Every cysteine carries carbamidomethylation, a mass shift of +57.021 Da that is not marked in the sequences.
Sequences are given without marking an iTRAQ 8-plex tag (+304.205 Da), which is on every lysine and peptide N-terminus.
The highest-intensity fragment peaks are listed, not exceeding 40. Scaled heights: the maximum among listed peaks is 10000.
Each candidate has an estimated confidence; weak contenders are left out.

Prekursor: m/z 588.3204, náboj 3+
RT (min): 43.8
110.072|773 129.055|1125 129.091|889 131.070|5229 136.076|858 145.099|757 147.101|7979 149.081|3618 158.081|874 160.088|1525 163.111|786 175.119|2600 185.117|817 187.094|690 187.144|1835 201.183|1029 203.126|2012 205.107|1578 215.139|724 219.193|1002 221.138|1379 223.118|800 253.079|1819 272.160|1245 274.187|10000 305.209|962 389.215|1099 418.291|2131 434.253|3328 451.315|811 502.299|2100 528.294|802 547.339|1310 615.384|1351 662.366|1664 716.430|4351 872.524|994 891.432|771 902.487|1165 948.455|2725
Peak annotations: 175.119 y1, 274.187 y2, 389.215 y3, 502.299 y4, 615.384 y5, 716.430 y6, 872.524 y8, 434.253 b1, 547.339 b2, 662.366 b3, 891.432 b5, 948.455 b6, 187.144 int(TL-28), 215.139 int(TL)
Possible sequences: {"ELDNDGVTLIDVR": 0.99}
PTMs: only the fixed ones
Monoisotopic mass: 1761.9415 Da
Mass error: -1.2 ppm
Intensity explained: 45%
Backbone bonds with an ion: 11 of 12
Protein: Rhodanese-like domain-containing protein (C7M84_005256, A0A423TIB2)
Organism: Penaeus vannamei
Measured neutral mass: 1761.939 Da

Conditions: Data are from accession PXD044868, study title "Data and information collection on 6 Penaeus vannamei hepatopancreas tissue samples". The biological material was derived from Penaeus vannamei. The sample: material: hepatopancreas; treatment: white spot syndrome virus infection; time: 12 h post infection. Digested with trypsin. Spectrometer: Q Exactive HF.